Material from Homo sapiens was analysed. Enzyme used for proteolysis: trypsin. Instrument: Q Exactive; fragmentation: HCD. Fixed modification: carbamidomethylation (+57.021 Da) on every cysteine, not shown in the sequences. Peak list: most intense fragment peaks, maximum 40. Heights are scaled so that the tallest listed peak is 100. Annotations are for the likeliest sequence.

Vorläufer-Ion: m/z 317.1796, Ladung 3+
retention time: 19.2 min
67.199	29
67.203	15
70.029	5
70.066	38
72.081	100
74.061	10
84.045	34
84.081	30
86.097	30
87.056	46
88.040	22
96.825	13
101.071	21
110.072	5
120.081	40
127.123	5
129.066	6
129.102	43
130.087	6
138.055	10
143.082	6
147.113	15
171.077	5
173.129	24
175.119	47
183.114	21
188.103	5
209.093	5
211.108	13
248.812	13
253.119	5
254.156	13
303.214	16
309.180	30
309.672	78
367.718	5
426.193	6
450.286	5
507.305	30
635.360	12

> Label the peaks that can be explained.
y1 +R (175.119), y2 +K (303.214), y3 +F (450.286), y4 +G (507.305), y4++ (254.156), y5 +Q (635.360), y6++ +V (367.718), y5-NH3++ (309.672), b4-NH3 (426.193), a1 (87.056), a2 (188.103), V immonium (72.081), T immonium (74.061), Q-NH3 immonium (84.045), K-NH3 immonium (84.081), Q immonium (101.071), F immonium (120.081)

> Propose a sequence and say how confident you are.
- NTVQGFKR - 99%